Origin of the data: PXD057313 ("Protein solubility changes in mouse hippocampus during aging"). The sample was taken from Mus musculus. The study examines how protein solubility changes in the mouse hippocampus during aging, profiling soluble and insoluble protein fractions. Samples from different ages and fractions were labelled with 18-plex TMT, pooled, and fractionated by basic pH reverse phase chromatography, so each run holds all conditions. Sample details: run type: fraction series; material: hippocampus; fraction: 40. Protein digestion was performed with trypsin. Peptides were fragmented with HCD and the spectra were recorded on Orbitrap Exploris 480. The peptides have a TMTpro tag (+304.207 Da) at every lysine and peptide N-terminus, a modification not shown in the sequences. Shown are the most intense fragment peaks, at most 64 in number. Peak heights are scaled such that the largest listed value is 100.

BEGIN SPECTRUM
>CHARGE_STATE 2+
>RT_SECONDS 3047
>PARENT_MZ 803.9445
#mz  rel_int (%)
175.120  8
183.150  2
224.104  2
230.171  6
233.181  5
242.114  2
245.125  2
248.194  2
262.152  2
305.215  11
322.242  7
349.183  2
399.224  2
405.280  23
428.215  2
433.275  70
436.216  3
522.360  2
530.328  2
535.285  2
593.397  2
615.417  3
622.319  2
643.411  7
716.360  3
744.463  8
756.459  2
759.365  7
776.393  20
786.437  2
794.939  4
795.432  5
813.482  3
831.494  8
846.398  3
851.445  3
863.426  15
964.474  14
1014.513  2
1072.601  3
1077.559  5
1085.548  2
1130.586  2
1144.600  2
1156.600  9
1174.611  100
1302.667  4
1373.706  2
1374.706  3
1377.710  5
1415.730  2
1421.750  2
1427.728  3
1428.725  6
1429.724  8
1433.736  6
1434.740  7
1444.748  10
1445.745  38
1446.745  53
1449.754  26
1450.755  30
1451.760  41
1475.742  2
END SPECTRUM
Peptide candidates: {"QPLTSPGSVSSSR": "secure"}
Precursor mass error: +6.1 ppm
Measured neutral mass: 1605.874 Da
Order not shown by the fragments: P6-G7
Fragment assignments:
| m/z | ion |
|---|---|
| 175.12 | y1 |
| 224.10 | internal SPG-H2O |
| 242.11 | internal SPG |
| 245.13 | y2-NH3 |
| 262.15 | y2 |
| 305.22 | whole tag |
| 349.18 | y3 |
| 399.22 | internal PLTS |
| 405.28 | a1 |
| 428.22 | internal PGSVS |
| 433.28 | b1 |
| 436.22 | y4 |
| 530.33 | b2 |
| 535.29 | y5 |
| 615.42 | a3 |
| 622.32 | y6 |
| 643.41 | b3 |
| 744.46 | b4 |
| 759.37 | y8-NH3 |
| 776.39 | y8 |
| 794.94 | prec-H2O²⁺ |
| 795.43 | prec-NH3²⁺ |
| 813.48 | b5-H2O |
| 831.49 | b5 |
| 846.40 | y9-NH3 |
| 863.43 | y9 |
| 964.47 | y10 |
| 1072.60 | b8 |
| 1077.56 | y11 |
| 1156.60 | y12-H2O |
| 1174.61 | y12 |
| 1415.73 | b12-NH3 |
Likely also present: TSTQEYAAK, charge 2, m/z 803.95; its peaks: y2 522.36, y3 593.40, y4 756.46, b5 851.45, b6 1014.51, b7 1085.55